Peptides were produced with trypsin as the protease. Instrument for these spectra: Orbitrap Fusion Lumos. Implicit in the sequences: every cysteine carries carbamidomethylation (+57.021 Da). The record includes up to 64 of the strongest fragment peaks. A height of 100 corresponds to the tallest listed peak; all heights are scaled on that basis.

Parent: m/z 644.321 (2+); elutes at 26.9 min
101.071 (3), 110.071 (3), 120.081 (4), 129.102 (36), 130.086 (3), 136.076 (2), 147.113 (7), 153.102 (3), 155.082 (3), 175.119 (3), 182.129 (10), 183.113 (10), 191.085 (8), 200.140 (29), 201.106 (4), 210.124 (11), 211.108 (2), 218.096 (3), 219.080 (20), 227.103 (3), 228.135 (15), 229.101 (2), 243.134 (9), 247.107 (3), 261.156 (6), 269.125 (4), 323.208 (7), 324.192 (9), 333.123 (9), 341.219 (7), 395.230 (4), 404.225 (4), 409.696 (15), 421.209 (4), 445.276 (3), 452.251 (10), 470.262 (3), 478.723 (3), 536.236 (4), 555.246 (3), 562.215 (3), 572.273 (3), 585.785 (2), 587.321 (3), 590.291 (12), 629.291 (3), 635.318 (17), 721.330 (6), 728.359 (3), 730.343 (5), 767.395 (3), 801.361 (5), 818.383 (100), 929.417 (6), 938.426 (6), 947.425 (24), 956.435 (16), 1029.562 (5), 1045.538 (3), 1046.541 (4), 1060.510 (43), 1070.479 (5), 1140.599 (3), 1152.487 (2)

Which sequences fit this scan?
{"QVLEPMGEQTR": "almost certain, 99%"}

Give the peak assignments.
- y7, 818.38
- y9, 1060.51
- a2, 200.14
- y8, 947.43
- precursor-H2O++, 635.32
- b2, 228.14
- y7++, 409.70
- y5, 590.29
- b2-H2O, 210.12
- b4-H2O, 452.25
- b3-NH3, 324.19
- int(LE), 243.13
- b3-H2O, 323.21
- b3, 341.22
- y6, 721.33
- y8-H2O, 929.42
- y7-NH3, 801.36
- int(PM-CO), 201.11
- y3, 404.23
- b4, 470.26
- y1, 175.12
- int(EP), 227.10
- a1, 101.07
- b2-NH3, 211.11
- int(PM), 229.10

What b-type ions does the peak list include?
b2, b3 and b4.

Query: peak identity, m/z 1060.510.
The peak at m/z 1060.510 belongs to y9, i.e. the last 9 residues (LEPMGEQTR), charge 1+.

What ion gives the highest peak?
m/z 818.383 = y7; the last 7 residues (PMGEQTR), charge 1+.

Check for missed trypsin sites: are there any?
No site was missed.